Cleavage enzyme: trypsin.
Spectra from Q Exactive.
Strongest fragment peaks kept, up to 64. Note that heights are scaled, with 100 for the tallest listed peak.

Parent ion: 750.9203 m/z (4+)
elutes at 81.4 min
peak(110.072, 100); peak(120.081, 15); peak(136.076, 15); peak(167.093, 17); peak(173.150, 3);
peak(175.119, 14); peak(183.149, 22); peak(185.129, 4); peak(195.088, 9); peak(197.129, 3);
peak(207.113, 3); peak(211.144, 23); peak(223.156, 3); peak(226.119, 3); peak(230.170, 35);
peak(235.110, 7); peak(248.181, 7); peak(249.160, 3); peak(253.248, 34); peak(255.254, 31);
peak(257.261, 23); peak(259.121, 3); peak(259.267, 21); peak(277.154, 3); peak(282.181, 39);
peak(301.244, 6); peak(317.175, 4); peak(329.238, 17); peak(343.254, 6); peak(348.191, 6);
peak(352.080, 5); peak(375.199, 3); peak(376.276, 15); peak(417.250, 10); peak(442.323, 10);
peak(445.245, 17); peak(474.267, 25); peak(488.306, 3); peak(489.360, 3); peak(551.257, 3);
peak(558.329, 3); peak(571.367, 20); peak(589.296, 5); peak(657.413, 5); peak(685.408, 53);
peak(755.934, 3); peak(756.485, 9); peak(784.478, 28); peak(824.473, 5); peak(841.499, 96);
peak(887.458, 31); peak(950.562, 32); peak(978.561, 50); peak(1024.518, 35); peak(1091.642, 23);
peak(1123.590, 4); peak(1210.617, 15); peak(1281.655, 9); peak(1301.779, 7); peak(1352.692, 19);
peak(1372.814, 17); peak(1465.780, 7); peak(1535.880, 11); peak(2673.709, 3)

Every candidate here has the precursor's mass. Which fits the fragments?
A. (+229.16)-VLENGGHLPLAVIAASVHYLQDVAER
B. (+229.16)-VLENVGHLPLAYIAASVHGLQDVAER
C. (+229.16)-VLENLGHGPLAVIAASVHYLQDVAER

B = (+229.16)-VLENVGHLPLAYIAASVHGLQDVAER.

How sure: 99%
Peaks accounted for: 175.119 y1; 375.199 y3; 474.267 y4; 589.296 y5; 887.458 y8; 1024.518 y9; 1123.590 y10; 1210.617 y11; 1281.655 y12; 1352.692 y13; 1465.780 y14; 329.238 b1; 442.323 b2; 571.367 b3; 685.408 b4; 784.478 b5; 841.499 b6; 978.561 b7; 1091.642 b8; 1301.779 b10; 1372.814 b11; 1535.880 b12; 824.473 b6-17; 301.244 a1; 657.413 a4; 756.485 a5; 950.562 a7; 167.093 int GH-28; 183.149 int LP-28; 185.129 int LA; 195.088 int GH; 207.113 int AY-28; 211.144 int LP; 235.110 int AY; 249.160 int YI-28; 277.154 int YI; 282.181 int PLA; 348.191 int LAY; 445.245 int PLAY; 558.329 int PLAYI; 110.072 imm(H); 136.076 imm(Y); 230.170 whole tag